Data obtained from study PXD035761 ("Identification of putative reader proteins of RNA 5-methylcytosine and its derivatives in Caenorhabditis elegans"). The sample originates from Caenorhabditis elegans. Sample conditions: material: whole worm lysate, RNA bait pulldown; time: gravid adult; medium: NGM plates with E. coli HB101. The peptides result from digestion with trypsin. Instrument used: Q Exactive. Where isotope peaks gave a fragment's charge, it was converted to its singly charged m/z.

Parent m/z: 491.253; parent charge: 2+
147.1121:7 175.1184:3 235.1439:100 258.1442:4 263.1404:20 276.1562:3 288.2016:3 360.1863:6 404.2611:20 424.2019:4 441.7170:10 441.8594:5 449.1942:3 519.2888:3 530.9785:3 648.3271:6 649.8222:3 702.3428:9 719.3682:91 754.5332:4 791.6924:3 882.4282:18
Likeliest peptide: VYAEDTRK
Certainty: high
Lower-ranked matches: none in contention
Elemental formula: C42H68N12O15 | Calculated monoisotopic mass: 980.4927 Da | Matched intensity: 88% | Backbone bonds with an ion: 6 of 7 | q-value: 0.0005
Peak labels: 147.1121: y1, 235.1439: a2, 263.1404: b2, 360.1863: y6++, 404.2611: y3, 441.7170: y7++, 519.2888: y4, 648.3271: y5, 702.3428: y6-NH3, 719.3682: y6, 882.4282: y7